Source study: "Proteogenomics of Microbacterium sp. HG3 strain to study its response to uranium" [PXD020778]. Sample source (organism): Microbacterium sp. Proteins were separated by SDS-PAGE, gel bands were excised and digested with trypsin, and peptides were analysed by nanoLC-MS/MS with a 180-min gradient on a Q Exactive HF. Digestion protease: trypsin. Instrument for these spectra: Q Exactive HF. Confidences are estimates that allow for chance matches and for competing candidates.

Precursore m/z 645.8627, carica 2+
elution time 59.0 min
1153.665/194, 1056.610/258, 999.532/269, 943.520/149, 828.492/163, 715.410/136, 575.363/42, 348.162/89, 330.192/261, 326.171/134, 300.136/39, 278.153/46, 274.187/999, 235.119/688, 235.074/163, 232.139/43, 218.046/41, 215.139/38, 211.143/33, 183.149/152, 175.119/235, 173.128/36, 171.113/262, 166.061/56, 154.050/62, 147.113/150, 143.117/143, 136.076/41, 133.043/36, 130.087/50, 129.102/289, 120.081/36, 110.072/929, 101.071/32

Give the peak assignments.
110.072 -> imm. H, 143.117 -> internal LG-CO, 171.113 -> internal LG, 175.119 -> y1, 183.149 -> internal PL-CO, 211.143 -> internal PL, 235.119 -> b2, 274.187 -> y2, 326.171 -> internal PLD, 330.192 -> b3-H2O, 715.410 -> y7, 828.492 -> y8, 943.520 -> y9, 999.532 -> b10-H2O, 1056.610 -> y10, 1153.665 -> y11

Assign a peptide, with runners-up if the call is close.
HPLDLGLVGDVR (confidence 0.99)

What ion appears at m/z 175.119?
m/z 175.119 is due to y1, that is, the last residue (R), charge 1+.

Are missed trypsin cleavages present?
No, none.

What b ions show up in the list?
b2.

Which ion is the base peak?
You are looking at y2 at m/z 274.187, which corresponds to the last 2 residues (VR), charge 1+.